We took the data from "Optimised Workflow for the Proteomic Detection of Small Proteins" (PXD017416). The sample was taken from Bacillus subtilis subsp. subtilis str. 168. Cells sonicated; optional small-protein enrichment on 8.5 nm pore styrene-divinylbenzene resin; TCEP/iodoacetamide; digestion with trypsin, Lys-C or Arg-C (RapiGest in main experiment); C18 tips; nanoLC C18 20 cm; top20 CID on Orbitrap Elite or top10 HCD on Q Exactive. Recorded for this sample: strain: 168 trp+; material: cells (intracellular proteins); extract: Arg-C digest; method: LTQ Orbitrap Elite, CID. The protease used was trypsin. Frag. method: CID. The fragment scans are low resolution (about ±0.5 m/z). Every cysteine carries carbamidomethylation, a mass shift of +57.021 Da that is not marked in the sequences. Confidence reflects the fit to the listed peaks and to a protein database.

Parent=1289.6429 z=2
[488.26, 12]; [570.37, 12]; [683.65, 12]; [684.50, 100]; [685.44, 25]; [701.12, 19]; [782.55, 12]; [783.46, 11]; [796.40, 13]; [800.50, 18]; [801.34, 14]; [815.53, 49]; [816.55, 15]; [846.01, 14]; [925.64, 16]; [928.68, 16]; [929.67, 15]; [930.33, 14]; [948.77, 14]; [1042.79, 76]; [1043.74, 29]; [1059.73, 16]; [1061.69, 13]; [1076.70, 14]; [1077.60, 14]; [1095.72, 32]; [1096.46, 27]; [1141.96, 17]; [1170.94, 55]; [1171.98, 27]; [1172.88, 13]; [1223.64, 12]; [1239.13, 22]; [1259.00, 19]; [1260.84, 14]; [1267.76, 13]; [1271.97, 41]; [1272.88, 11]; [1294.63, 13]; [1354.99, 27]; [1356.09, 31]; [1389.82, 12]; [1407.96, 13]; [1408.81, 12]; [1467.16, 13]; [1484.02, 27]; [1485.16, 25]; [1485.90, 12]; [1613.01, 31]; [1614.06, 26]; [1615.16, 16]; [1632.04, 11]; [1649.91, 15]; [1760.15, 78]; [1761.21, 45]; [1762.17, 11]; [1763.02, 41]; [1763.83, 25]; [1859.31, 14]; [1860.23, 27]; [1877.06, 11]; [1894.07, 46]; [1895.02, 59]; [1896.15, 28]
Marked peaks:
y6 684.50
y7 815.53
y8 928.68
y9 1042.79
y10 1170.94
y12 1354.99
y13 1484.02
y14 1613.01
y15 1760.15
y16 1859.31
y16²⁺ 930.33
y19²⁺ 1095.72
b11 1223.64
b12 1294.63
b15 1649.91
b16 1763.02
b17 1894.07
b8-H2O 800.50
b10-H2O 1076.70
b10-NH3 1077.60
b13-H2O 1389.82
b17-NH3 1877.06
y6 M+1 685.44
y7 M+1 816.55
y9 M+1 1043.74
y10 M+1 1171.98
y13 M+1 1485.16
y14 M+1 1614.06
y15 M+1 1761.21
b16 M+1 1763.83
b17 M+1 1895.02
Peptide call: TGNDAMEVFEQ[Deamidated]ALKNIMPVLEVK isolated at M+1 [fairly high, 85%]
Chemical formula: C113H185N27O37S2 | Calculated mass: 2576.2866 Da | Intensity explained: 65% | Cleavages seen: 12 of 22 | Taxon: Bacillus subtilis | Observed mass: 2577.271 Da (M+1 peak) | Residues the ladder does not order: T1-D4, A5-E7, P18-K23